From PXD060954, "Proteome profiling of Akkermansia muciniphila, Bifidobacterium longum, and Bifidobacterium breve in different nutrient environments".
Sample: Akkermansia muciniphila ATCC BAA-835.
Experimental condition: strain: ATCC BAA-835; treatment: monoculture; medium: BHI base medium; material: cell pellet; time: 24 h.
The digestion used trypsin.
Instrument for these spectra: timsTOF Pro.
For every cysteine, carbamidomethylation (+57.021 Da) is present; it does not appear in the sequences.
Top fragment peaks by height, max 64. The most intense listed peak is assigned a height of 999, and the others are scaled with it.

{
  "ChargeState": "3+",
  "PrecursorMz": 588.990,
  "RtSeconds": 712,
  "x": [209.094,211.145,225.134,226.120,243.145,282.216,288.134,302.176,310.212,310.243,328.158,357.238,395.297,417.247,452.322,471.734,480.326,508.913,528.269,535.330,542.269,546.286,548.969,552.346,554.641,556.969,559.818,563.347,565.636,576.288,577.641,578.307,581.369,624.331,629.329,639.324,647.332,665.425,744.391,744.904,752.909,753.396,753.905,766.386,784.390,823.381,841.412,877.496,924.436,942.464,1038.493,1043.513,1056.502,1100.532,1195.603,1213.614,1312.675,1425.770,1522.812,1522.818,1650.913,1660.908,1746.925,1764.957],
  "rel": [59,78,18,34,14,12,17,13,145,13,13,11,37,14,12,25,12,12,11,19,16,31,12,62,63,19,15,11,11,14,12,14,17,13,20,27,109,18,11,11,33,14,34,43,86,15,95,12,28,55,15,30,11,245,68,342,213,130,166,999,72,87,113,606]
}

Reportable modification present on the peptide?
No, none to report.

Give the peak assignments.
ion	m/z
y14	1522.818
parent	1764.957
y11	1213.614
y10	1100.532
y12	1312.675
internal-PLV	310.212
y13	1425.770
y5	647.332
y7	841.412
y6	784.390
internal-PL	211.145
y15	1650.913
y11-H2O	1195.603
b5	552.346
y8	942.464
y6-H2O	766.386
b2-NH3	226.120
y14-H2O²⁺	752.909
y4	546.286
y9	1043.513
y8-H2O	924.436
y8²⁺	471.734
y5-H2O	629.329
b5-NH3	535.330
b2-H2O	225.134
b6	665.425
b11²⁺	559.818
b2	243.145
y14-NH3²⁺	753.396
y3	417.247
y4-H2O	528.269

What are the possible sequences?
NKPLVIGTTGHTELER 0.99

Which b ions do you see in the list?
b2, b5, b6 and b11.

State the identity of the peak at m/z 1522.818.
What appears at m/z 1522.818 is y14, namely the last 14 residues (PLVIGTTGHTELER), charge 1+.

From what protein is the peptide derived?
4-hydroxy-tetrahydrodipicolinate reductase (dapB, B2UMF1), residues 69 to 84.